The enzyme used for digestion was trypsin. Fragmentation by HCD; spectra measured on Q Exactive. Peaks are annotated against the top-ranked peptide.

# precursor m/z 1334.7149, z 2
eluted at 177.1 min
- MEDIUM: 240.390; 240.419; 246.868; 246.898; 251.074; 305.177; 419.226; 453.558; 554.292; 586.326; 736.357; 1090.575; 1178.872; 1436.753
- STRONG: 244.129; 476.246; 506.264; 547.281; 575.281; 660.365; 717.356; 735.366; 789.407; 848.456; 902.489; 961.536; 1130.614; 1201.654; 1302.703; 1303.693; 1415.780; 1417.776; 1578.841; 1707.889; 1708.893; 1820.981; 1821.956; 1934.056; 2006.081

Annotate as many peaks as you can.
m/z 244.129: b3+
m/z 305.177: y3+
m/z 419.226: y4+
m/z 476.246: y5+
m/z 506.264: b5+
m/z 547.281: y6+
m/z 575.281: b6-H2O+
m/z 660.365: y7+
m/z 717.356: b8-H2O+
m/z 735.366: b8+
m/z 789.407: y8+
m/z 848.456: b9+
m/z 902.489: y9+
m/z 961.536: b10+
m/z 1090.575: b11+
m/z 1130.614: y11+
m/z 1201.654: y12+
m/z 1302.703: y13+
m/z 1415.780: y14+
m/z 1578.841: y15+
m/z 1707.889: y16+
m/z 1708.893: y16+ iso1
m/z 1820.981: y17+
m/z 1934.056: y18+

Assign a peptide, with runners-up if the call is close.
  TAAVYSAAILEYLTAEVLELAGNASK: secure

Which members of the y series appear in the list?
y3, y4, y5, y6, y7, y8, y9, y11, y12, y13, y14, y15, y16, y17 and y18.

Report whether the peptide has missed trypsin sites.
No site was missed.

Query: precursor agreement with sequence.
Error in ppm: +5.4 (calculated m/z 1334.7076).